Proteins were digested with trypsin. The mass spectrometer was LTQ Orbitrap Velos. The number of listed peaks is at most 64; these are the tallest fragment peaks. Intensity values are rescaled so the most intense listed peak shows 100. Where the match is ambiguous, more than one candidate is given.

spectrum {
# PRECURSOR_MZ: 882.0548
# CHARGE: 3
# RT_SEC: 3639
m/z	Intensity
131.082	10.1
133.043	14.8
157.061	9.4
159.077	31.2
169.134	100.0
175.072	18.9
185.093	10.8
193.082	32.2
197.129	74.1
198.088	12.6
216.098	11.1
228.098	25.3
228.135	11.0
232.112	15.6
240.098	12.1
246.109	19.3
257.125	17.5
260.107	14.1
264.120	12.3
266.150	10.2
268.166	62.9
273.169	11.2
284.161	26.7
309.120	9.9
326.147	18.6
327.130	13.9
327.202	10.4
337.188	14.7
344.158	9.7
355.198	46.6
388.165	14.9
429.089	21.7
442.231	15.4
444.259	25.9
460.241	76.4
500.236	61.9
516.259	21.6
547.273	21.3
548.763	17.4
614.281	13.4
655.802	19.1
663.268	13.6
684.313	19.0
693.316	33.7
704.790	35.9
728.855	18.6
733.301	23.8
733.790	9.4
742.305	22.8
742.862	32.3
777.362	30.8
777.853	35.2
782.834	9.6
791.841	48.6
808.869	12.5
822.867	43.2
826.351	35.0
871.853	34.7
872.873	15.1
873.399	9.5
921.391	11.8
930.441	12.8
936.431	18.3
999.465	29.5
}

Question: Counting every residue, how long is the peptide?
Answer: A total of 23 residues.

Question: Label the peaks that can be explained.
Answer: internal-TG-28 = 131.08 | C(cam) immonium = 133.04 | internal-TG = 159.08 | internal-PV-28 = 169.13 | y2-18 = 175.07 | internal-SP = 185.09 | y2 = 193.08 | internal-PV = 197.13 | internal-QS-18 = 198.09 | internal-QS = 216.10 | internal-VQ = 228.14 | internal-VC(+57.02)-28 = 232.11 | y3-18 = 246.11 | internal-QQ = 257.13 | internal-VC(+57.02) = 260.11 | y3 = 264.12 | internal-SPV-18 = 266.15 | internal-PVA = 268.17 | b1 = 273.17 | internal-SPV = 284.16 | internal-QQS-18 = 326.15 | internal-QQS = 344.16 | internal-SPVA = 355.20 | internal-C(+57.02)VQ = 388.17 | y5-18 = 442.23 | y5 = 460.24 | b8-98^2+ = 500.24 | b4 = 516.26 | y6 = 547.27 | b9-98^2+ = 548.76 | b10-98^2+ = 614.28 | b10^2+ = 663.27 | b12-98^2+ = 693.32 | b11-18^2+ = 704.79 | b12-18^2+ = 733.30 | b12-17^2+ = 733.79 | b12^2+ = 742.31 | b13-18^2+ = 782.83 | b13^2+ = 791.84 | b14-98^2+ = 822.87 | b14^2+ = 871.85 | b15^2+ = 921.39 | b7 = 930.44 | b16-98^2+ = 936.43 | b8-98 = 999.47

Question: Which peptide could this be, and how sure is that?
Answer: (+144.10)-QGADREES(+79.97)PMTGVC(+57.02)VQQSPVASS (99%)

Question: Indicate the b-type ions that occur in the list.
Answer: b1, b4, b7, b10, b12, b13, b14 and b15.

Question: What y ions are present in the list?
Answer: y2, y3, y5 and y6.

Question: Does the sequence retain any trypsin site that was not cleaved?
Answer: n = 1; after R5.